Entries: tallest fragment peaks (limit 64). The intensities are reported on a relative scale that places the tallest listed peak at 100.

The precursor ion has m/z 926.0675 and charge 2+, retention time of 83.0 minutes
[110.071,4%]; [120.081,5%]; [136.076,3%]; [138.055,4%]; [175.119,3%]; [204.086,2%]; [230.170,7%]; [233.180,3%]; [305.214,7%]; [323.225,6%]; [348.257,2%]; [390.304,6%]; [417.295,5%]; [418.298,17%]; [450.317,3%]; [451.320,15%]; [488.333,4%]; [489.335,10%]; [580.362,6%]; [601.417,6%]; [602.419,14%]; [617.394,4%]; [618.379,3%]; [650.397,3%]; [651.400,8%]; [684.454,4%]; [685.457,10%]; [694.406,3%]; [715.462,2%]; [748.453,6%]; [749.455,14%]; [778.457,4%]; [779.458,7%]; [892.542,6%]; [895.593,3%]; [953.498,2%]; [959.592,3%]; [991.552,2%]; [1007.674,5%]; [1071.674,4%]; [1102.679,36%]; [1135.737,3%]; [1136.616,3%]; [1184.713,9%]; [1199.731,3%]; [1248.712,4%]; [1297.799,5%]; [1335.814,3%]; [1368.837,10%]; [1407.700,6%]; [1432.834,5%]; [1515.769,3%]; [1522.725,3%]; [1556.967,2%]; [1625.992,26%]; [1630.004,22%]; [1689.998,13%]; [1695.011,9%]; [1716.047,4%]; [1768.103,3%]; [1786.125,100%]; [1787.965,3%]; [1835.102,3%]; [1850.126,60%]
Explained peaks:
mz,ion
451.320,y1
580.362,y2
651.400,y3
779.458,y4
892.542,y5
1102.679,y7
418.298,b1
489.335,b2
602.419,b3
749.455,b4
959.592,b6
685.457,b4-CH4SO
895.593,b6-CH4SO
390.304,a1
305.214,tag ion
Peptide call: [+304.2071]-IALM[+15.9949]PLLQAEK[+304.2071] (confidence 0.99)
Intensity explained: 29%
Bonds covered: 9 of 10

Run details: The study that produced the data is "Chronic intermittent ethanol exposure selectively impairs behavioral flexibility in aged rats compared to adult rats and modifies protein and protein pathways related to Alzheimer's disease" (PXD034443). Species: Rattus norvegicus. The sample: material: hippocampus; time: young adult (8 weeks old at start); tmt mix: ethanol gavage and water gavage rats; fraction: 17. Digestion of the proteins employed trypsin. The instrument used was Q Exactive HF.